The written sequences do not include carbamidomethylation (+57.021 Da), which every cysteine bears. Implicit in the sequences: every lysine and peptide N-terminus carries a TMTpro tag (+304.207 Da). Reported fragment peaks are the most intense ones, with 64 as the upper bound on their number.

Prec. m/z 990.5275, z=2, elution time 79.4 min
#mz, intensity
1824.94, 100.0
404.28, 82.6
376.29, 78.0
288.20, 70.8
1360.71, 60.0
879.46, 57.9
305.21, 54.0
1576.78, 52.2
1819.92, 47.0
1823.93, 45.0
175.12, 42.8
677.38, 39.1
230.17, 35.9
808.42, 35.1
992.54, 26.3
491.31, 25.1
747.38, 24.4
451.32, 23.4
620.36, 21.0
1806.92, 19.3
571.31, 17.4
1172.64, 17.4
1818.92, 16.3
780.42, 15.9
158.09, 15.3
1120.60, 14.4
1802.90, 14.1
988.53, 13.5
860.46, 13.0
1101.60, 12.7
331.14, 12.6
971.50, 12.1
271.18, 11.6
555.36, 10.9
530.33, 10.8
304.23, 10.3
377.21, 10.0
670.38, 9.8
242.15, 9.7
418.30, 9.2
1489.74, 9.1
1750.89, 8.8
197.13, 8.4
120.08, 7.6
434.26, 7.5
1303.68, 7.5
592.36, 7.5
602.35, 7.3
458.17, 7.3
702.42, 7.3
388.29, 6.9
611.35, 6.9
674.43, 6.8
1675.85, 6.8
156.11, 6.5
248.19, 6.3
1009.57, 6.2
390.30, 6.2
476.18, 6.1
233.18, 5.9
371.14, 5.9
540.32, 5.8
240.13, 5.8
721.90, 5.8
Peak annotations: 175.12 is y(1) +R | 288.20 is y(2) +L | 530.33 is y(4) +LE | 747.38 is y(6) +GC | 860.46 is y(7) +L | 988.53 is y(8) +Q | 1101.60 is y(9) +L | 1172.64 is y(10) +A | 1303.68 is y(11) +M | 1360.71 is y(12) +G | 1489.74 is y(13) +E | 1576.78 is y(14) +S | 404.28 is b(1) +V | 491.31 is b(2) +S | 620.36 is b(3) +E | 677.38 is b(4) +G | 808.42 is b(5) +M | 879.46 is b(6) +A | 992.54 is b(7) +L | 1120.60 is b(8) +Q | 158.09 is y(1)-NH3 | 271.18 is y(2)-NH3 | 971.50 is y(8)-NH3 | 602.35 is b(3)-H2O | 376.29 is a(1) | 592.36 is a(3) | 780.42 is a(5) | 242.15 is internal LQ | 331.14 is internal LGC | 305.21 is cleaved tag
Proposed sequence: VSEGMALQLGCLELR (confident)
Modified residues: only the fixed ones; Elemental formula: C78[13C]7H147N21[15N]2O26S2; Error: -5.1 ppm; Intensity explained: 63%; Backbone bonds with an ion: 12 of 14; Protein match: Protein-tyrosine kinase 2-beta (Ptk2b, P70600); Measured neutral mass: 1979.040 Da

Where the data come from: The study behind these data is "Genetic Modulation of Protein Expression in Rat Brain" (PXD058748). organism=Rattus norvegicus. Sample conditions: material: whole brain. Digested with trypsin. Instrument used: Orbitrap Fusion. Fragmentation used: HCD.